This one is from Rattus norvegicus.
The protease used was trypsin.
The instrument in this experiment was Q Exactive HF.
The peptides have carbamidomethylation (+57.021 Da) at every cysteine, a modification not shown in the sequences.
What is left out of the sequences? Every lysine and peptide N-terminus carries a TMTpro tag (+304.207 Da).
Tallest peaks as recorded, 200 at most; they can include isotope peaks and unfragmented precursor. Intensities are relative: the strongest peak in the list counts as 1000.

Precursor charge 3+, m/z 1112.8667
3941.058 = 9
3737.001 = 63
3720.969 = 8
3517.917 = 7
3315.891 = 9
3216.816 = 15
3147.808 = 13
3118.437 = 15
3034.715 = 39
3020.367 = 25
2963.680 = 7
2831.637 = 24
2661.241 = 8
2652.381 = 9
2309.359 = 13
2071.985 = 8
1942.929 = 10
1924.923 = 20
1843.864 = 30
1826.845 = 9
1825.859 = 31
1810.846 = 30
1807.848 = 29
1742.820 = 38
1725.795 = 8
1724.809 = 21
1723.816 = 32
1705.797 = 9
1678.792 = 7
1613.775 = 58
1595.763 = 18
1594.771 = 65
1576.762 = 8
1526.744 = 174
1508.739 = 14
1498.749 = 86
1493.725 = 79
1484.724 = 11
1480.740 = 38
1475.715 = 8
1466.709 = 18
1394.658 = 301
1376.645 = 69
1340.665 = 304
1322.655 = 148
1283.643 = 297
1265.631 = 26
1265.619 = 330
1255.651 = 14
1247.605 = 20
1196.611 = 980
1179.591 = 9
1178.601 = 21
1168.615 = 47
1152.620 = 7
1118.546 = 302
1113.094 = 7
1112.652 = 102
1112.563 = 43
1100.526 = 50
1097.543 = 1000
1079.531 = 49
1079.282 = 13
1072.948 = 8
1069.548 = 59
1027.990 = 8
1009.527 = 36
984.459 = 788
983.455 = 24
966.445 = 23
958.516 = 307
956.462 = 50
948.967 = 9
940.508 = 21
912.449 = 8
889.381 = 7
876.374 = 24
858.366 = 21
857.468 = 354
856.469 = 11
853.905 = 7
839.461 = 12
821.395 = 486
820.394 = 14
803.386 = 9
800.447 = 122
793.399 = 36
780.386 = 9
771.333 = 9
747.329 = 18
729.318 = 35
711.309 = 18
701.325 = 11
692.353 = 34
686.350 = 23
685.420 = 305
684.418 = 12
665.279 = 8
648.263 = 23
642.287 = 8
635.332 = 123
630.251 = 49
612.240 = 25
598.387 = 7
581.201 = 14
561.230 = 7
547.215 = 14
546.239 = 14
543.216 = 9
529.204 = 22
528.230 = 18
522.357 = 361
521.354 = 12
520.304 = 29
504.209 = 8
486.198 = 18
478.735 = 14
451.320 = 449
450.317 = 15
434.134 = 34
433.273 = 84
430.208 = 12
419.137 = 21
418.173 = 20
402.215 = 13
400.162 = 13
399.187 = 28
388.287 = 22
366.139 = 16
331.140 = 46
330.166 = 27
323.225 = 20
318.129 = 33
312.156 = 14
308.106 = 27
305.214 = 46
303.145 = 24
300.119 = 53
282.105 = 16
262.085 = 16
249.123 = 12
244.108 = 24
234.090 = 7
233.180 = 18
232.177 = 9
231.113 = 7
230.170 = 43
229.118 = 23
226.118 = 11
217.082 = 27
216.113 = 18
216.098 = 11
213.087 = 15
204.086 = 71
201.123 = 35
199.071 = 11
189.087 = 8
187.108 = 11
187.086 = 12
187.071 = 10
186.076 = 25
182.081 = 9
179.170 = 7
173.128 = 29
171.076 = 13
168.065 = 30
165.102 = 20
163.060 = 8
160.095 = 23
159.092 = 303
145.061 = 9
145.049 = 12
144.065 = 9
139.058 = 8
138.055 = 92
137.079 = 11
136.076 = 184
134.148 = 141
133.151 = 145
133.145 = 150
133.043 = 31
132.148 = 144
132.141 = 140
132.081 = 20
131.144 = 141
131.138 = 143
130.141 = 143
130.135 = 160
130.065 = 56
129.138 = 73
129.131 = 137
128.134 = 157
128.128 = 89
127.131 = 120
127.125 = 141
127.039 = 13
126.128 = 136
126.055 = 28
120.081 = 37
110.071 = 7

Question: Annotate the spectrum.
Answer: y1+ at 451.320; y2+ at 522.357; y3+ at 685.420; y4+ at 800.447; y5+ at 857.468; y6+ at 958.516; y7+ at 1118.546; y8+ at 1265.619; y9+ at 1394.658; y10+ at 1493.725; y11+ at 1594.771; y12+ at 1723.816; y13+ at 1810.846; b1+ at 433.273; b2+ at 520.304; b3+ at 635.332; b4+ at 692.353; b5+ at 821.395; b6+ at 984.459; b7+ at 1097.543; b8+ at 1196.611; b9+ at 1283.643; b10+ at 1340.665; b11+ at 1526.744; b12+ at 1613.775; b13+ at 1742.820; b14+ at 1843.864; b15+ at 1942.929; b16+ at 2071.985; y5-H2O+ at 839.461; y6-H2O+ at 940.508; y7-H2O+ at 1100.526; y8-H2O+ at 1247.605; y9-H2O+ at 1376.645; y10-H2O+ at 1475.715; y11-H2O+ at 1576.762; y12-H2O+ at 1705.797; y12-NH3++ at 853.905; b5-H2O+ at 803.386; b6-H2O+ at 966.445; b7-H2O+ at 1079.531; b8-H2O+ at 1178.601; b9-H2O+ at 1265.631; b10-H2O+ at 1322.655; b11-H2O+ at 1508.739; b14-H2O+ at 1825.859; b15-H2O+ at 1924.923; a5+ at 793.399; a6+ at 956.462; a7+ at 1069.548; a8+ at 1168.615; a9+ at 1255.651; a11+ at 1498.749; internal SG at 145.061; internal TV-CO at 173.128; internal GE at 187.071; internal VS at 187.108; internal SE-CO at 189.087; internal SE-H2O at 199.071; internal TV at 201.123; internal GW-CO at 216.113; internal SE at 217.082; internal VE at 229.118; internal CT-CO at 234.090; internal GW at 244.108; internal CT at 262.085; internal SET-H2O at 300.119; internal FC at 308.106; internal ETV-H2O at 312.156; internal SET at 318.129; internal ETV at 330.166; internal SGW at 331.140; internal SGWS at 418.173; internal VSGW at 430.208; internal CTGD at 434.134; internal WSET at 504.209; imm F at 120.081; imm C(cam) at 133.043; imm Y at 136.076; imm W at 159.092; whole tag at 305.214; reporter at 126.128; reporter at 127.125; reporter at 127.131; reporter at 128.128; reporter at 128.134; reporter at 129.131; reporter at 129.138; reporter at 130.135; reporter at 130.141; reporter at 131.138; reporter at 131.144; reporter at 132.141; reporter at 132.148; reporter at 133.145; reporter at 133.151; reporter at 134.148; imm Y isotope at 137.079; imm W isotope at 160.095; y11+ isotope at 1595.763; y12+ isotope at 1724.809

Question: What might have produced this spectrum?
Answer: QSDGEYLVSGWSETVEFCTGDYAK
Probability: 0.99

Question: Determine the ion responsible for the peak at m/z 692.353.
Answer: m/z 692.353 is due to b4+, that is, the first 4 residues (QSDG), charge 1+.

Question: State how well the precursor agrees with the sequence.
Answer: We calculate m/z 1112.8669, so the error is -0.2 ppm.

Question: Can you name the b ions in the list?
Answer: b1, b2, b3, b4, b5, b6, b7, b8, b9, b10, b11, b12, b13, b14, b15 and b16.